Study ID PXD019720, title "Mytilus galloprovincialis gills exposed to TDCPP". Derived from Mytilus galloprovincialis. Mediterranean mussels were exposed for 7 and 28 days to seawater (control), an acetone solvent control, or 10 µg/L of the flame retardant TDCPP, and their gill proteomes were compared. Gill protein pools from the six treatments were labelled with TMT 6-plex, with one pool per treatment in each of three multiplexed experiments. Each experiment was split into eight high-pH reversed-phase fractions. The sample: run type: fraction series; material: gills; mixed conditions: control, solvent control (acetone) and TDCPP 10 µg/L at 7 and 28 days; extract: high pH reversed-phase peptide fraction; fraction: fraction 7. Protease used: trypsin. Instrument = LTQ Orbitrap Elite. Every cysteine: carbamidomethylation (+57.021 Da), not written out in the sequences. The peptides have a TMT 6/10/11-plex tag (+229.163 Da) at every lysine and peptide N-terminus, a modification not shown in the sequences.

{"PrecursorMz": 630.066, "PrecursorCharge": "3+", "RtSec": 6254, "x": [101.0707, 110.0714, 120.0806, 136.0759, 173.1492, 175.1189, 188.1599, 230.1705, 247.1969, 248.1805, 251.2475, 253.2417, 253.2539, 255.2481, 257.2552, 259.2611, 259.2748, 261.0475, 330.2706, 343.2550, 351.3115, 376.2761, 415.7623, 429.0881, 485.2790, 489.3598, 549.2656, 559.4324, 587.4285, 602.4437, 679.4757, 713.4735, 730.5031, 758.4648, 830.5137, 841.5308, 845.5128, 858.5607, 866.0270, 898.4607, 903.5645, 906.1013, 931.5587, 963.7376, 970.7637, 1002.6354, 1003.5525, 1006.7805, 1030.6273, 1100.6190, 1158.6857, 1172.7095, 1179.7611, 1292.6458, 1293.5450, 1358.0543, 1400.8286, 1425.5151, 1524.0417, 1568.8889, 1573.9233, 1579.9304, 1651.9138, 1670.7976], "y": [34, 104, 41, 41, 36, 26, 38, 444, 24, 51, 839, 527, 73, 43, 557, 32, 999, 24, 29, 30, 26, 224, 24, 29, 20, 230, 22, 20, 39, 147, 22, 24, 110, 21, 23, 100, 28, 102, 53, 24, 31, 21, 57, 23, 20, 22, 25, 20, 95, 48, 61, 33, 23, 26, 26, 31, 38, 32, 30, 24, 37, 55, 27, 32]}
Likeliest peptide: KENTVQQLLK
Probability correct: 0.99
Bonds covered: 9 of 9; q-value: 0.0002; Source protein: Mitochondria-eating protein C-terminal domain-containing protein (MGAL_10B043739, A0A8B6HD22); Position in protein: 284-293; Taxon: Mytilus galloprovincialis; Order not shown by the fragments: none
Identified fragments:
ion	m/z
y1	376.2761
y2	489.3598
y3	602.4437
y4	730.5031
y5	858.5607
y8	1172.7095
b1	587.4285
b3	830.5137
b3++	415.7623
b4	931.5587
b5	1030.6273
b6	1158.6857
y4-NH3	713.4735
y5-NH3	841.5308
a1	559.4324
a4	903.5645
a5	1002.6354
imm Q	101.0707
whole tag	230.1705